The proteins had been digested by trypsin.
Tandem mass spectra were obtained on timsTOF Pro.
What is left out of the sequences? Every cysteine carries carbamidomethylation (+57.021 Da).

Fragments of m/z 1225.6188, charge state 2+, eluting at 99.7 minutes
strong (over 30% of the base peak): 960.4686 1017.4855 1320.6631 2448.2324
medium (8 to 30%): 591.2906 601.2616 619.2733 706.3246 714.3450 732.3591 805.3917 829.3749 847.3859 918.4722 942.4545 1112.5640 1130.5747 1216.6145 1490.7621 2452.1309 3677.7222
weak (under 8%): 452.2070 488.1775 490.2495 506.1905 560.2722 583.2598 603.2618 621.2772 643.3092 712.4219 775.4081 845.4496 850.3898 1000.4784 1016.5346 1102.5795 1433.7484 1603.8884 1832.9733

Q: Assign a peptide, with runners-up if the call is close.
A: DATMSILDIGLPTGFIVDTDDLK (prob. 99%)

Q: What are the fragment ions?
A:
mz,ion
490.2495,y4
591.2906,y5 +T
706.3246,y6 +D
805.3917,y7 +V
918.4722,y8 +I
1320.6631,y12
1433.7484,y13 +L
1490.7621,y14 +G
1016.5346,y19++
506.1905,b5
619.2733,b6 +I
732.3591,b7 +L
847.3859,b8 +D
960.4686,b9 +I
1017.4855,b10 +G
1130.5747,b11 +L
488.1775,b5-H2O
601.2616,b6-H2O
714.3450,b7-H2O
829.3749,b8-H2O
942.4545,b9-H2O
1112.5640,b11-H2O
1102.5795,a11
1216.6145,parent-H2O++

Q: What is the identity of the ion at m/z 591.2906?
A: Peak m/z 591.2906 -> y5: the last 5 residues (TDDLK), charge 1+.

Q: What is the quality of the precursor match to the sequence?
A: Calculation gives m/z 1225.6222, hence an error of -2.8 ppm.

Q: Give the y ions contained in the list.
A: y4, y5, y6, y7, y8, y12, y13, y14 and y19.

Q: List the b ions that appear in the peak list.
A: b5, b6, b7, b8, b9, b10 and b11.